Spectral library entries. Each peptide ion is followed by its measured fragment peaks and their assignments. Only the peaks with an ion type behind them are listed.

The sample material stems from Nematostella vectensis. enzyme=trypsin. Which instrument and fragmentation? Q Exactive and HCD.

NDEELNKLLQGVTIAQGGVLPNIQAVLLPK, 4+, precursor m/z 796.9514
<pre>
227.156 (30) y4-NH3 2+
228.134 (43) internal-LN
230.077 (133) b2
242.148 (113) internal-LQ
243.109 (35) internal-QGG
244.166 (262) y2
325.186 (46) internal-LPN
327.200 (43) internal-GGVL
357.247 (65) y3
359.117 (50) b3
412.258 (37) internal-LLQG
453.245 (73) internal-PNIQ
470.331 (51) y4
488.160 (47) b4
538.326 (33) y10-NH3 2+
546.843 (536) y10 2+
569.401 (46) y5
603.385 (78) y11 2+
627.824 (77) b11 2+
640.438 (69) y6
677.349 (63) b12 2+
718.866 (309) b13-H2O 2+
719.377 (142) b13-NH3 2+
727.872 (81) b13 2+
728.376 (138) b13 2+ 13C
768.499 (181) y7
775.420 (145) b14-H2O 2+
775.909 (58) b14-NH3 2+
819.939 (37) b15 2+
820.439 (59) b15 2+ 13C
881.580 (52) y8
912.478 (52) b17 2+
956.463 (62) b8
995.618 (48) y9
1069.555 (213) b9
1092.676 (999) y10
1197.616 (76) b10
1205.768 (78) y11
1353.696 (49) b12
</pre>
Confidence: 0.99

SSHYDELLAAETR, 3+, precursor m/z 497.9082
<pre>
110.071 (187) imm H
115.087 (78) internal-AA-CO
136.076 (111) imm Y
143.082 (71) internal-AA
157.133 (88) internal-LA-CO
158.092 (57) y1-NH3
175.119 (215) y1
185.128 (80) internal-LA
201.087 (13) internal-AE
225.098 (33) internal-SH
259.140 (82) y2-NH3
276.167 (429) y2
294.119 (41) b3-H2O
301.129 (31) internal-HY
312.129 (108) b3
330.687 (15) y6 2+
387.199 (33) y3-H2O
405.209 (222) y3
416.156 (41) internal-HYD
459.221 (53) y4-NH3
475.191 (68) b4
476.247 (506) y4
545.197 (29) internal-HYDE
547.284 (999) y5
572.207 (29) b5-H2O
590.219 (110) b5
660.369 (223) y6
691.264 (56) a6
701.253 (48) b6-H2O
719.262 (411) b6
804.353 (94) a7
814.331 (77) b7-H2O
832.346 (402) b7
945.430 (49) b8
</pre>
Confidence: 0.99

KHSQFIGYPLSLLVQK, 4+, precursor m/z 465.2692
<pre>
129.103 (748) y1-H2O
130.087 (110) y1-NH3
136.076 (999) imm Y
147.113 (285) y1
177.102 (449) b3 2+
257.161 (281) y2-H2O
258.145 (519) y2-NH3
275.170 (382) y2
374.240 (393) y3
440.286 (80) y8-H2O 2+
481.247 (667) b4
487.323 (426) y4
529.776 (153) b9 2+
600.411 (123) y5
687.438 (761) y6
798.424 (123) b7
961.494 (325) b8
</pre>
Confidence: 0.99